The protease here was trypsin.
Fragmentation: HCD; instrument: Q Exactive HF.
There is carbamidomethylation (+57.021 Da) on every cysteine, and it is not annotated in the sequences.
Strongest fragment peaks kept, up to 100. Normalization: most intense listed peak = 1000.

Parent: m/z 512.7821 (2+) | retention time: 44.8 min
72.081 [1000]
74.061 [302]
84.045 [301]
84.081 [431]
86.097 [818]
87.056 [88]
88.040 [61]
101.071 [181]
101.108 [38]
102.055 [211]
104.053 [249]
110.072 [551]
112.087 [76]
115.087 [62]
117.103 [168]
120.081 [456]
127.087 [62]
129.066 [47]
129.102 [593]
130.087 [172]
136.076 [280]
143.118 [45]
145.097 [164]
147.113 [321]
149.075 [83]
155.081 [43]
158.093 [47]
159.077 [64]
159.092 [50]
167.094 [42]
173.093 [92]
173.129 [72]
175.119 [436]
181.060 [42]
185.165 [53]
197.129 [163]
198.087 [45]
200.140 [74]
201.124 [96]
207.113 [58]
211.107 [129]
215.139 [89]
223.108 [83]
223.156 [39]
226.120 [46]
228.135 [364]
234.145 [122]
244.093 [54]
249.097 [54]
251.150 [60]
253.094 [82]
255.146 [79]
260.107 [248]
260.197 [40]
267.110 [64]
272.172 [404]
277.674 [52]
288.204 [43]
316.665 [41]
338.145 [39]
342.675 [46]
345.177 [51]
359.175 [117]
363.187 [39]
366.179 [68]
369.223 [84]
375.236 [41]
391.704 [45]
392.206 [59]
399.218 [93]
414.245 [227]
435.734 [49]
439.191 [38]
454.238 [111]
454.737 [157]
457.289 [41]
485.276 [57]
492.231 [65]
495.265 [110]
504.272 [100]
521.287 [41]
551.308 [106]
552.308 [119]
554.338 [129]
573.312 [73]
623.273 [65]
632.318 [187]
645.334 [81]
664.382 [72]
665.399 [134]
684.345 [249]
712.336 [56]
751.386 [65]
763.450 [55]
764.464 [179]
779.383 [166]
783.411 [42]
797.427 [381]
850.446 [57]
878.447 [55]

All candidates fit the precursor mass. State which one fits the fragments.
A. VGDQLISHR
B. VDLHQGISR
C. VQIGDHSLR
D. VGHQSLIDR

Chosen: C (VQIGDHSLR). The b and y ion matches total 2 for A, 3 for B, 9 for C and 2 for D.

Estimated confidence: 95%
Peak assignments:
mz,ion
72.081,imm(V)
86.097,imm(L/I)
110.072,imm(H)
175.119,y1
797.427,y7
228.135,b2
84.045,imm(Q-NH3)
684.345,y6
632.318,b6-H2O
101.071,imm(Q)
454.737,y8-NH3++
211.107,b2-NH3
454.238,y8-H2O++
504.272,prec-NH3++
399.218,y7++
112.087,imm(R-NH3)
200.140,a2
88.040,imm(D)
850.446,b8
158.093,y1-NH3
342.675,y6++
288.204,y2
316.665,b6-H2O++
375.236,y3